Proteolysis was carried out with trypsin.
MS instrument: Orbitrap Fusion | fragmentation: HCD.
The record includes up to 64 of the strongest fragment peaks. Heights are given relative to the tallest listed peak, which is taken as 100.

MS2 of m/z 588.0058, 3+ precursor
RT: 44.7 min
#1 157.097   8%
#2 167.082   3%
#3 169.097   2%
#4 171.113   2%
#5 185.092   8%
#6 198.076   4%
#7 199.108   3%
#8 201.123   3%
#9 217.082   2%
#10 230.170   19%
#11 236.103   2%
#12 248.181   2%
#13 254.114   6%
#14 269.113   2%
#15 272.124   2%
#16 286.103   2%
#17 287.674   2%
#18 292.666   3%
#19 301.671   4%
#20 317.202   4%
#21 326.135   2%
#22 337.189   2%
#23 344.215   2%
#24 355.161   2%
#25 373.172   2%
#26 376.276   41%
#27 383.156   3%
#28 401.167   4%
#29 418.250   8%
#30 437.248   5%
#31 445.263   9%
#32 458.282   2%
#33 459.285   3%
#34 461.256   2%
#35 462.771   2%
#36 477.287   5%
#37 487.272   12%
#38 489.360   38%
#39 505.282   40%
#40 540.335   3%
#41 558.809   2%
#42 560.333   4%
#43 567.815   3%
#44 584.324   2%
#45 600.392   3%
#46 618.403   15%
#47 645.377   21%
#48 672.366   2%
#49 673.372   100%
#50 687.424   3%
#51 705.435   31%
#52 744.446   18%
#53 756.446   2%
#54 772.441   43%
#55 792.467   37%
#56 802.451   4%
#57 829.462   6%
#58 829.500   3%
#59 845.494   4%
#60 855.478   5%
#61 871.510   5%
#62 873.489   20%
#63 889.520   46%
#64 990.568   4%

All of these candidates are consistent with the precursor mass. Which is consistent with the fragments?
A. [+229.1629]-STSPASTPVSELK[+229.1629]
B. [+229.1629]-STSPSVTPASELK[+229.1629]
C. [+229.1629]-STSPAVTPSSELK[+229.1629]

Option: C; peptide: [+229.1629]-STSPAVTPSSELK[+229.1629]. The matched b and y ions number 8 for A, 7 for B and 14 for C.

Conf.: confident, 99%
Matched peaks:
y1+: 376.276
y2+: 489.360
y3+: 618.403
y4+: 705.435
y5+: 792.467
y6+: 889.520
y6++: 445.263
y7+: 990.568
b1+: 317.202
b2+: 418.250
b3+: 505.282
b5+: 673.372
b6+: 772.441
b7+: 873.489
y3-H2O+: 600.392
y4-H2O+: 687.424
y4-H2O++: 344.215
y6-H2O+: 871.510
b3-H2O+: 487.272
b4-H2O+: 584.324
b7-H2O+: 855.478
a3+: 477.287
a5+: 645.377
a6+: 744.446
a7+: 845.494
internal SP-CO: 157.097
internal SP-H2O: 167.082
internal PA: 169.097
internal AV: 171.113
internal SP: 185.092
internal TP: 199.108
internal VT: 201.123
internal SE: 217.082
internal PSS-H2O: 254.114
internal PSS: 272.124
internal TPSS: 373.172
internal PSSE: 401.167
cleaved tag: 230.170